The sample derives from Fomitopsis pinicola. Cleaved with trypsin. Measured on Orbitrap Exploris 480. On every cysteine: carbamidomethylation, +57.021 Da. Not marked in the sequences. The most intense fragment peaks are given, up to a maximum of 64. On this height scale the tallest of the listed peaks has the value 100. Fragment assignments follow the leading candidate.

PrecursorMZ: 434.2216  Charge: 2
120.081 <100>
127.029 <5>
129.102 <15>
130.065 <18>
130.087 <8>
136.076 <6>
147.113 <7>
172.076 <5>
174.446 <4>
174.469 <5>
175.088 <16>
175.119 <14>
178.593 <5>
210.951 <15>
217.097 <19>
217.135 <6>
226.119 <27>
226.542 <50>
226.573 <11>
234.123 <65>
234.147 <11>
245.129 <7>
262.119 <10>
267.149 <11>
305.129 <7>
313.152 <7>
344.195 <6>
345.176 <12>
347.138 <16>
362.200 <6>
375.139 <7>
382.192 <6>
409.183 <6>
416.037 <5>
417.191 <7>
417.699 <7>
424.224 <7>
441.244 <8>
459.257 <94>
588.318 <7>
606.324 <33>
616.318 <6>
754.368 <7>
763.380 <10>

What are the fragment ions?
147.113 -> y(1) +K | 234.147 -> y(2) +S | 362.200 -> y(3) +Q | 459.257 -> y(4) +P | 606.324 -> y(5) +F | 262.119 -> b(2) +NF | 409.183 -> b(3) +F | 129.102 -> y(1)-H2O | 130.087 -> y(1)-NH3 | 344.195 -> y(3)-H2O | 345.176 -> y(3)-NH3 | 441.244 -> y(4)-H2O | 588.318 -> y(5)-H2O | 234.123 -> a(2) | 217.135 -> FP-CO internal | 226.119 -> PQ internal | 245.129 -> FP internal | 313.152 -> PQS internal | 120.081 -> imm(F)

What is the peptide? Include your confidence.
NFFPQSK
Estimated probability: 99%